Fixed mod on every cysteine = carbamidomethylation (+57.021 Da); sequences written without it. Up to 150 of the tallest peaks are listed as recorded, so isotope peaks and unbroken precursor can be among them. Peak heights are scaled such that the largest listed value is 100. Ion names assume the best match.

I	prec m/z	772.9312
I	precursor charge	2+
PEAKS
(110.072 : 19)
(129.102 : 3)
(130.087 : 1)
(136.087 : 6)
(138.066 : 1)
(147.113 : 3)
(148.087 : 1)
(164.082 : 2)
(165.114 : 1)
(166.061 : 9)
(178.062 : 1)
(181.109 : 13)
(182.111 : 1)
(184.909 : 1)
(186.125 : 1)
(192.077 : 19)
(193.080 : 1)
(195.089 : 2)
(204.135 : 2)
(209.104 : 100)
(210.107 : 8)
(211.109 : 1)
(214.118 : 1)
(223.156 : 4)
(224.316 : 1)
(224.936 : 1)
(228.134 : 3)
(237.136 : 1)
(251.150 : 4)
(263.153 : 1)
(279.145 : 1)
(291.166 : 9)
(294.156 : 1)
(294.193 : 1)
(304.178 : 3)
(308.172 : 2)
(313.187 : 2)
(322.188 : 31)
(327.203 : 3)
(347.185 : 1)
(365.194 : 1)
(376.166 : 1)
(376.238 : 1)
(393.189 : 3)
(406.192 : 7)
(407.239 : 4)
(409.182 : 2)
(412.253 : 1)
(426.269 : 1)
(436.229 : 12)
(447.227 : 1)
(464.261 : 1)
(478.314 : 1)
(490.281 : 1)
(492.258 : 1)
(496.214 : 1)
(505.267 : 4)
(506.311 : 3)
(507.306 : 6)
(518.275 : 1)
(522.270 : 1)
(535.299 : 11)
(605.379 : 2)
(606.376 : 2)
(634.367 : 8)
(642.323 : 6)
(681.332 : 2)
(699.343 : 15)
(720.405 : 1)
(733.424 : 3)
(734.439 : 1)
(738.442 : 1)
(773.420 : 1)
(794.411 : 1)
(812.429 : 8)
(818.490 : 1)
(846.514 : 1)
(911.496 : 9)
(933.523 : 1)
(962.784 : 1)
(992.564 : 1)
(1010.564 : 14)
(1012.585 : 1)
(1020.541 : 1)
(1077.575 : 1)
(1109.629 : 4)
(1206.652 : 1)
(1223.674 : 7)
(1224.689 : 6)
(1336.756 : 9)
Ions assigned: 147.11 [y1 +K], 204.14 [y2 +G], 291.17 [y3 +S], 406.19 [y4 +D], 505.27 [y5 +V], 642.32 [y6 +H], 699.34 [y7 +G], 812.43 [y8 +I], 911.50 [y9 +V], 1010.56 [y10 +V], 1109.63 [y11 +V], 1223.67 [y12 +N], 1336.76 [y13 +I], 209.10 [b2 +AH], 322.19 [b3 +I], 436.23 [b4 +N], 535.30 [b5 +V], 634.37 [b6 +V], 733.42 [b7 +V], 846.51 [b8 +I], 129.10 [y1-H2O], 130.09 [y1-NH3], 186.13 [y2-H2O], 681.33 [y7-H2O], 794.41 [y8-H2O], 992.56 [y10-H2O], 1206.65 [y12-NH3], 304.18 [b3-H2O], 518.28 [b5-NH3], 181.11 [a2], 294.19 [a3], 507.31 [a5], 606.38 [a6], 195.09 [int(GH)], 214.12 [int(NV)], 223.16 [int(HI-CO)], 228.13 [int(IN)], 237.14 [int(HV)], 251.15 [int(HI)], 294.16 [int(GHV)], 308.17 [int(IGH)], 313.19 [int(NVV)], 327.20 [int(INV)], 365.19 [int(HIN)], 407.24 [int(VIGH)], 409.18 [int(GHVD)], 412.25 [int(NVVV)], 426.27 [int(INVV)], 464.26 [int(HINV)], 110.07 [imm H], 182.11 [a2 iso1], 210.11 [b2 iso1], 211.11 [b2 iso2]
Sequences that fit:
1. AHINVVVIGHVDSGK 0.99
Modified residues: none | Precursor error: +0.5 ppm | Explained intensity: 84% | Protein match: Elongation factor 1-alpha (TEF, Q09069) | Precursor neutral mass: 1543.848 Da

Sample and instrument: This sample is of Sordaria macrospora origin. Conditions of this sample: material: mycelium, biotin affinity-enriched proteins; medium: Biomalt maize medium. Proteolysis: trypsin. Note that the instrument was Q Exactive HF. Note that fragments of known charge are reported as if singly charged.